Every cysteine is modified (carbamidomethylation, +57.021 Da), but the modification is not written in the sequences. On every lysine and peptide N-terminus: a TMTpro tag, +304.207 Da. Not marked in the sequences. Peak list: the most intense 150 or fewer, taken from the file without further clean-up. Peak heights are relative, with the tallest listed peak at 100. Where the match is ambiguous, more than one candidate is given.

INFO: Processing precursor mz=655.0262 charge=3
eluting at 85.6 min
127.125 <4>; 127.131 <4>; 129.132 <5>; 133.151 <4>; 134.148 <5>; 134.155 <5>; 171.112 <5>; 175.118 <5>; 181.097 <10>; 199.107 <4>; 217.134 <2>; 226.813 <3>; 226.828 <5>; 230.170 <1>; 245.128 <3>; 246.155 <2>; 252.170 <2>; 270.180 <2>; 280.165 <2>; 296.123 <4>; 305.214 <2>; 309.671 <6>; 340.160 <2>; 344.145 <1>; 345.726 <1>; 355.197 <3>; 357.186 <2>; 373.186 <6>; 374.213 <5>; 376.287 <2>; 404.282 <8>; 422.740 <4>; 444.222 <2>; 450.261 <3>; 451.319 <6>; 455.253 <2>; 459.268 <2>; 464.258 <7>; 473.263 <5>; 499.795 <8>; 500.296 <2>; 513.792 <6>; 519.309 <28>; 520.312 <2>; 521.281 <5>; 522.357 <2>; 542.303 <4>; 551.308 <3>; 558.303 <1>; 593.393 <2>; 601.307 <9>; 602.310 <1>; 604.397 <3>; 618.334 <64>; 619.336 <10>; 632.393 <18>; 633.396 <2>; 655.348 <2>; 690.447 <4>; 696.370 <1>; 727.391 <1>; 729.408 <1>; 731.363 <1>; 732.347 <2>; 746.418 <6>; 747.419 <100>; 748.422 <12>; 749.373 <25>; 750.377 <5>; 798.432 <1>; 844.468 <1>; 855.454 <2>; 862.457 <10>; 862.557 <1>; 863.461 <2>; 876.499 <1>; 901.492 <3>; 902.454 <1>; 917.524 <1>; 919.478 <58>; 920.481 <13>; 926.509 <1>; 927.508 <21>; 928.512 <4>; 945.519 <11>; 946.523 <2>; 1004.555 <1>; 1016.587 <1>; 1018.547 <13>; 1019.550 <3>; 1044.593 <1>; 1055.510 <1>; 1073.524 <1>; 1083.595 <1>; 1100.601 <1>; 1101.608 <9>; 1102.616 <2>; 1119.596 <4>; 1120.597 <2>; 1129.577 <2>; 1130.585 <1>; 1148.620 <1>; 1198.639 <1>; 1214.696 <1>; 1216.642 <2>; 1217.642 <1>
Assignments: 175.118 -> y1 +R; 246.155 -> y2 +A; 374.213 -> y3 +Q; 521.281 -> y4 +F; 618.334 -> y5 +P; 309.671 -> y5(2+); 749.373 -> y6 +M; 862.457 -> y7 +L; 919.478 -> y8 +G; 1018.547 -> y9 +V; 1119.596 -> y10 +T; 1216.642 -> y11 +P; 404.282 -> b1 +V; 519.309 -> b2 +D; 632.393 -> b3 +I; 747.419 -> b4 +D; 844.468 -> b5 +P; 945.519 -> b6 +T; 1044.593 -> b7 +V; 1101.608 -> b8 +G; 1214.696 -> b9 +L; 357.186 -> y3-NH3; 601.307 -> y5-NH3; 732.347 -> y6-NH3; 902.454 -> y8-NH3; 1198.639 -> y11-H2O; 729.408 -> b4-H2O; 927.508 -> b6-H2O; 1083.595 -> b8-H2O; 376.287 -> a1; 604.397 -> a3; 917.524 -> a6; 1016.587 -> a7; 171.112 -> internal-GL; 181.097 -> internal-PT-H2O; 199.107 -> internal-PT; 217.134 -> internal-PF-CO; 245.128 -> internal-PF; 270.180 -> internal-VGL; 344.145 -> internal-DID; 355.197 -> internal-PTVG; 373.186 -> internal-PFQ; 444.222 -> internal-PFQA; 305.214 -> intact tag; 127.125 -> tag reporter; 127.131 -> tag reporter; 129.132 -> tag reporter; 133.151 -> tag reporter; 134.148 -> tag reporter; 134.155 -> tag reporter; 520.312 -> b2+i; 602.310 -> y5-NH3+i; 619.336 -> y5+i; 633.396 -> b3+i; 748.422 -> b4+i; 750.377 -> y6+i; 863.461 -> y7+i; 920.481 -> y8+i; 928.512 -> b6-H2O+i; 946.523 -> b6+i; 1019.550 -> y9+i; 1102.616 -> b8+i; 1120.597 -> y10+i; 1217.642 -> y11+i
Assignment: VDIDPTVGLMPFQAR
Assignment confidence: 0.99
Mods: only the fixed ones | Calculated mass: 1962.0569 Da | Mass error: -0.1 ppm | Explained intensity: 84% | Cleavages seen: 14 of 14 | Source protein: Succinate--CoA ligase [ADP-forming] subunit beta (sucC, Q6MGW1) | Location: 147-161 | Taxon: Bdellovibrio bacteriovorus | Measured neutral mass: 1962.057 Da
Probable second peptide in the scan: YSTAAGMSIGIDDMVIPAAK/4 at m/z 655.61, with 451.319 -> y1; 522.357 -> y2; 593.393 -> y3; 690.447 -> y4; 727.391 -> b4; 798.432 -> b5; 855.454 -> b6; 1073.524 -> b8

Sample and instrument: Material from Bdellovibrio bacteriovorus HD100 was analysed. Sample details: strain: HD100 and K-12 MG1655; material: cell pellet; genotype: wild type; medium: Ca/HEPES buffer. The proteins were cleaved with trypsin. MS instrument: Orbitrap Fusion Lumos.